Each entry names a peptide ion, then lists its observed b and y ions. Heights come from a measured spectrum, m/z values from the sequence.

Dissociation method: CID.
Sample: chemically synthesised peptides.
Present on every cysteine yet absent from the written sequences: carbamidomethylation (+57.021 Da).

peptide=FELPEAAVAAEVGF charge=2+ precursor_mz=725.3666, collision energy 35
857.440,999 [b8]
593.293,949 [y6]
692.361,297 [y7]
758.372,280 [b7]
928.477,130 [b9]
999.515,109 [b10]
522.256,102 [y5]
1128.557,92 [b11]
1060.531,92 [y11]
687.335,57 [b6]
763.398,52 [y8]
451.219,48 [y4]
322.176,47 [y3]
1227.626,40 [b12]
390.202,38 [b3]
834.436,35 [y9]
616.298,28 [b5]
277.118,25 [b2]
1284.647,19 [b13]
223.108,13 [y2]
963.478,4 [y10]
487.255,4 [b4]
1173.615,3 [y12]
1302.658,1 [y13]

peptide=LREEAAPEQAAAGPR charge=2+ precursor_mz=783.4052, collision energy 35
896.447,999 [b8]
896.458,999 [y9]
670.352,528 [b6]
670.363,528 [y7]
1038.533,506 [y11]
967.496,277 [y10]
1296.618,261 [y13]
528.278,234 [b4]
1167.575,207 [y12]
1237.617,160 [b12]
1166.580,90 [b11]
599.315,87 [b5]
1294.639,85 [b13]
270.192,73 [b2]
399.235,63 [b3]
726.863,62 [y14²⁺]
1095.543,53 [b10]
542.305,50 [y6]
548.275,46 [b10²⁺]
471.267,44 [y5]
400.206,43 [y8²⁺]
400.230,43 [y4]
1024.506,42 [b9]
329.193,38 [y3]
767.405,26 [b7]
512.757,25 [b9²⁺]
1391.691,24 [b14]
272.172,21 [y2]
448.727,20 [b8²⁺]
448.733,20 [y9²⁺]
799.406,18 [y8]
484.251,18 [y10²⁺]
696.349,14 [b14²⁺]
583.794,11 [b11²⁺]
384.206,7 [b7²⁺]
584.291,7 [y12²⁺]
619.312,6 [b12²⁺]
647.823,5 [b13²⁺]

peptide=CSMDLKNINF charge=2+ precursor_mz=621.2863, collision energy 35
538.747,999 [b9²⁺]
962.443,621 [b8]
607.221,266 [b5]
635.351,207 [y5]
280.129,205 [y2]
863.462,167 [y7]
494.137,166 [b4]
994.503,153 [y8]
748.435,135 [y6]
541.271,113 [y9²⁺]
507.256,95 [y4]
481.725,91 [b8²⁺]
1076.486,85 [b9]
379.110,71 [b3]
849.359,67 [b7]
735.316,57 [b6]
248.070,56 [b2]
497.755,38 [y8²⁺]
425.183,30 [b7²⁺]
1081.535,15 [y9]
393.213,15 [y3]
368.162,14 [b6²⁺]
432.235,7 [y7²⁺]
318.179,4 [y5²⁺]

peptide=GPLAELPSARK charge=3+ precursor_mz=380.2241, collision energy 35
492.795,999 [y9²⁺]
436.253,613 [y8²⁺]
155.081,106 [b2]
336.214,103 [y6²⁺]
400.735,83 [y7²⁺]
558.336,64 [y5]
279.672,63 [y5²⁺]
268.166,61 [b3]
468.245,27 [b5]
339.203,23 [b4]
461.283,19 [y4]
374.251,18 [y3]
581.329,16 [b6]
541.322,8 [y10²⁺]
671.420,6 [y6]
800.462,2 [y7]
147.113,2 [y1]
303.214,2 [y2]
231.145,1 [y4²⁺]
187.629,1 [y3²⁺]
765.414,1 [b8]
871.500,1 [y8]
678.382,1 [b7]

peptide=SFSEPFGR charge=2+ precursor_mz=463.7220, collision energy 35
692.336,999 [y6]
476.262,532 [y4]
235.108,311 [b2]
451.182,165 [b4]
605.304,106 [y5]
322.140,57 [b3]
346.672,33 [y6²⁺]
238.634,22 [y4²⁺]
420.206,18 [y7²⁺]
232.140,16 [y2]
695.304,16 [b6]
379.209,12 [y3]
175.119,3 [y1]
548.235,3 [b5]
752.325,3 [b7]
839.405,1 [y7]
303.156,1 [y5²⁺]

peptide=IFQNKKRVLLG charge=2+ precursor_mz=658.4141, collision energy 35
620.898,999 [b10²⁺]
564.356,714 [b9²⁺]
316.182,452 [b5²⁺]
601.872,286 [y10²⁺]
685.472,195 [y6]
557.377,153 [y5]
507.814,127 [b8²⁺]
407.287,109 [y7²⁺]
927.610,95 [y8]
389.218,80 [b3]
528.338,78 [y9²⁺]
813.567,76 [y7]
458.280,70 [b7²⁺]
631.356,70 [b5]
1055.668,62 [y9]
189.123,47 [y2]
380.229,47 [b6²⁺]
464.309,43 [y8²⁺]
261.160,42 [b2]
302.207,41 [y3]
503.261,41 [b4]
915.552,32 [b7]
1014.621,29 [b8]
401.276,28 [y4]
759.451,26 [b6]
343.240,18 [y6²⁺]
1127.705,17 [b9]
279.192,2 [y5²⁺]
1202.737,1 [y10]

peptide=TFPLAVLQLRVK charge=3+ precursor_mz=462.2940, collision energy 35
249.123,999 [b2]
642.414,56 [y11²⁺]
520.353,49 [y9²⁺]
643.425,12 [y5]
428.292,10 [y7²⁺]
378.758,7 [y6²⁺]
629.366,6 [b6]
515.366,5 [y4]
346.176,5 [b3]
402.282,5 [y3]
147.113,3 [y1]
322.216,3 [y5²⁺]
756.509,3 [y6]
246.181,2 [y2]
258.187,2 [y4²⁺]
530.297,1 [b5]
926.615,1 [y8]
463.811,1 [y8²⁺]
855.577,1 [y7]
742.450,1 [b7]
870.508,1 [b8]

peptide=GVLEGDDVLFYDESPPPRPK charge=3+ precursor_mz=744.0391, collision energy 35
916.447,999 [y16²⁺]
980.968,844 [y17²⁺]
1037.510,762 [y18²⁺]
887.936,85 [y15²⁺]
686.299,60 [b7]
399.224,43 [b4]
723.375,36 [y12²⁺]
830.422,32 [y14²⁺]
270.181,31 [b3]
772.909,18 [y13²⁺]
666.833,18 [y11²⁺]
593.299,11 [y10²⁺]
691.425,11 [y6]
907.500,9 [y8]
571.272,9 [b6]
400.267,8 [y3]
1042.502,8 [b19²⁺]
594.372,6 [y5]
497.319,5 [y4]
778.457,5 [y7]
346.216,5 [y6²⁺]
456.245,5 [b5]
454.253,4 [y8²⁺]
785.368,4 [b8]
244.166,4 [y2]
511.767,3 [y9²⁺]
898.452,3 [b9]
389.732,3 [y7²⁺]
1045.520,3 [b10]
1185.590,1 [y10]
1022.527,1 [y9]
249.163,1 [y4²⁺]
1323.610,1 [b12]
1208.583,1 [b11]
1452.653,1 [b13]
1539.685,1 [b14]
1831.886,1 [y16]

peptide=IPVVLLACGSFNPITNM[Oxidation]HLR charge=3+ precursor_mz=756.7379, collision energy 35
817.382,999 [y14²⁺]
930.466,884 [y16²⁺]
873.924,882 [y15²⁺]
980.001,818 [y17²⁺]
1029.535,579 [y18²⁺]
781.864,510 [y13²⁺]
997.525,328 [y8]
522.365,307 [b5]
701.848,279 [y12²⁺]
787.388,241 [y6]
409.281,213 [b4]
635.449,195 [b6]
706.486,125 [b7]
686.340,124 [y5]
556.287,122 [y9²⁺]
1271.682,103 [b12]
673.338,84 [y11²⁺]
866.517,81 [b8]
1078.061,72 [y19²⁺]
1047.547,71 [b19²⁺]
310.213,68 [b3]
629.822,62 [y10²⁺]
1111.568,61 [y9]
425.262,47 [y3]
572.297,47 [y4]
900.472,44 [y7]
1010.570,41 [b10]
923.538,38 [b9]
288.203,36 [y2]
394.198,32 [y6²⁺]
1157.639,32 [b11]
991.005,23 [b18²⁺]
450.740,10 [y7²⁺]
1402.690,9 [y12]
1258.636,9 [y10]
343.674,8 [y5²⁺]
1481.818,5 [b14]
1562.720,3 [y13]
1345.668,3 [y11]
213.135,3 [y3²⁺]
1368.734,2 [b13]
1981.003,2 [b18]
1582.866,2 [b15]

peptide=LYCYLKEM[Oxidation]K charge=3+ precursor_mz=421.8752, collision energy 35
575.767,999 [y8²⁺]
277.155,129 [b2]
485.739,120 [b7²⁺]
294.148,73 [y2]
414.220,45 [y6²⁺]
551.286,21 [y4]
437.185,20 [b3]
664.370,17 [y5]
827.433,17 [y6]
600.249,14 [b4]
276.147,11 [y4²⁺]
713.333,9 [b5]
332.689,8 [y5²⁺]
494.236,7 [y7²⁺]
841.428,7 [b6]
147.113,5 [y1]
559.256,5 [b8²⁺]
212.099,3 [y3²⁺]
970.470,1 [b7]
987.464,1 [y7]
423.191,1 [y3]

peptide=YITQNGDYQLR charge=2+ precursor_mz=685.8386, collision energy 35
677.325,999 [b6]
547.765,828 [y9²⁺]
1094.522,552 [y9]
865.416,436 [y7]
751.373,321 [y6]
993.475,181 [y8]
579.325,176 [y4]
620.304,114 [b5]
277.155,110 [b2]
416.262,86 [y3]
288.203,81 [y2]
792.352,74 [b7]
694.352,66 [y5]
1083.474,64 [b9]
1196.558,63 [b10]
378.202,60 [b3]
604.307,56 [y10²⁺]
506.261,47 [b4]
955.416,26 [b8]
497.241,25 [y8²⁺]
1207.607,9 [y10]
376.190,2 [y6²⁺]

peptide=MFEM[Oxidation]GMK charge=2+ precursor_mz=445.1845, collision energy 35
611.253,999 [y5]
758.321,504 [y6]
279.116,335 [b2]
612.216,271 [b5]
482.210,197 [y4]
408.159,154 [b3]
147.113,137 [y1]
278.153,89 [y2]
379.664,45 [y6²⁺]
743.256,39 [b6]
306.130,6 [y5²⁺]
555.194,1 [b4]

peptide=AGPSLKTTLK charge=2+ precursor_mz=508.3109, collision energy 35
444.282,999 [y8²⁺]
472.792,368 [y9²⁺]
869.509,159 [b9]
435.258,155 [b9²⁺]
590.387,127 [y5]
703.471,95 [y6]
462.292,85 [y4]
790.503,67 [y7]
426.235,63 [b5]
887.556,52 [y8]
756.425,42 [b8]
361.245,21 [y3]
260.197,20 [y2]
655.377,18 [b7]
147.113,16 [y1]
395.755,13 [y7²⁺]
554.330,13 [b6]
313.151,7 [b4]
226.119,6 [b3]
944.578,4 [y9]
295.697,4 [y5²⁺]
352.239,2 [y6²⁺]
378.716,2 [b8²⁺]
328.192,1 [b7²⁺]